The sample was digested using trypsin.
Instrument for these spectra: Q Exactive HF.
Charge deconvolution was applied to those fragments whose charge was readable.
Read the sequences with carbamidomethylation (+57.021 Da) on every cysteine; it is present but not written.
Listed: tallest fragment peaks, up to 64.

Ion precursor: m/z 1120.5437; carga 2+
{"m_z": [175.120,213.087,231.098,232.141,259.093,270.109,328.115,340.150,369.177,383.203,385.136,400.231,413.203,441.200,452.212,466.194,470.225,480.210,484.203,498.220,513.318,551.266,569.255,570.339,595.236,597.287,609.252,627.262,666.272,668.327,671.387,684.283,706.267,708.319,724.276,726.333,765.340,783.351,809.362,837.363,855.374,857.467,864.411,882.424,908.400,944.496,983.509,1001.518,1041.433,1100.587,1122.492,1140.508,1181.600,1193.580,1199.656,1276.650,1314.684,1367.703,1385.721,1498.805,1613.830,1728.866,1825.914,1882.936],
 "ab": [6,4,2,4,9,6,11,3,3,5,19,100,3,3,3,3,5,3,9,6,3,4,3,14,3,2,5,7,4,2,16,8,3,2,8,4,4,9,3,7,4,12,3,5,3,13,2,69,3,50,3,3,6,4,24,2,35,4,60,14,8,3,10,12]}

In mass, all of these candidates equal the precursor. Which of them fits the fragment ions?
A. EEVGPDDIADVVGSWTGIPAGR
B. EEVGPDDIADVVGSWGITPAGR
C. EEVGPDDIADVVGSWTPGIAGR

Answer: A

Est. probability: 99%
Annotated peaks: 175.120 (y1) | 232.141 (y2) | 400.231 (y4) | 513.318 (y5) | 570.339 (y6) | 671.387 (y7) | 857.467 (y8) | 944.496 (y9) | 1001.518 (y10) | 1100.587 (y11) | 1199.656 (y12) | 1314.684 (y13) | 1385.721 (y14) | 1498.805 (y15) | 1613.830 (y16) | 1728.866 (y17) | 1825.914 (y18) | 1882.936 (y19) | 259.093 (b2) | 627.262 (b6) | 855.374 (b8) | 1041.433 (b10) | 1140.508 (b11) | 383.203 (y4-NH3) | 983.509 (y10-H2O) | 1367.703 (y14-H2O) | 340.150 (b3-H2O) | 609.252 (b6-H2O) | 724.276 (b7-H2O) | 837.363 (b8-H2O) | 908.400 (b9-H2O) | 1122.492 (b11-H2O) | 231.098 (a2) | 213.087 (int(PD)) | 270.109 (int(GPD)) | 328.115 (int(PDD)) | 369.177 (int(VGPD)) | 385.136 (int(GPDD)) | 441.200 (int(PDDI))